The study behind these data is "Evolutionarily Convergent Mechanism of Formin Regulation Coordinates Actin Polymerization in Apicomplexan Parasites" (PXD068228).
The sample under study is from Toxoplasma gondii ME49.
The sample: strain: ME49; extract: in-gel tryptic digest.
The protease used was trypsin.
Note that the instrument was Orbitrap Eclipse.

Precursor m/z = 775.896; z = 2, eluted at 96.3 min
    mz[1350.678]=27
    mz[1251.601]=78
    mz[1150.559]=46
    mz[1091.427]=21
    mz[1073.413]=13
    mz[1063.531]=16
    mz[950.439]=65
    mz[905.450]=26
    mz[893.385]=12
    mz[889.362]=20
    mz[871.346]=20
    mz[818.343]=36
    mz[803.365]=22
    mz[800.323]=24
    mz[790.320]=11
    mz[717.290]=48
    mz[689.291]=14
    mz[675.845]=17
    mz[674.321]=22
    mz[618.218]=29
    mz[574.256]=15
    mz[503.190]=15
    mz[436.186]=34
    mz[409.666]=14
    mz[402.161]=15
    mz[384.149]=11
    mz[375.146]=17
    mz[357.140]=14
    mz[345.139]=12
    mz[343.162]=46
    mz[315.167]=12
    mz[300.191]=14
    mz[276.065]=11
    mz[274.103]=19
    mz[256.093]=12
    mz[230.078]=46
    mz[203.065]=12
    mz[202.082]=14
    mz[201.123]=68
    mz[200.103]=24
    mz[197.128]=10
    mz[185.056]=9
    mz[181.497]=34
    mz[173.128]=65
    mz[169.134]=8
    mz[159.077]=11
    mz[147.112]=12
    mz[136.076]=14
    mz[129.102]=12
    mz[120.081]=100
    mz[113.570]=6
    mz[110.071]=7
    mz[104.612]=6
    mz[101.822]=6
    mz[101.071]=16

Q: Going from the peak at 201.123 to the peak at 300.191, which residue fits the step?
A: That is a gap of 99.068, so it matches valine (V) (residue mass 99.068).

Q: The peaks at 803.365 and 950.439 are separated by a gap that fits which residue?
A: Here the gap is 147.074, a match for phenylalanine (F) with its residue mass of 147.068.

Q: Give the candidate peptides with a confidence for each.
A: SLVTSLFEHAFGDK
Probability correct: 0.99

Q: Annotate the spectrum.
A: immonium H 110.071; immonium F 120.081; y1-H2O 129.102; y1 147.112; a2 173.128; b2 201.123; b3 300.191; y6 674.321; y12++ 675.845; y7 803.365; y8 950.439; y9 1063.531; y10 1150.559; y11 1251.601; y12 1350.678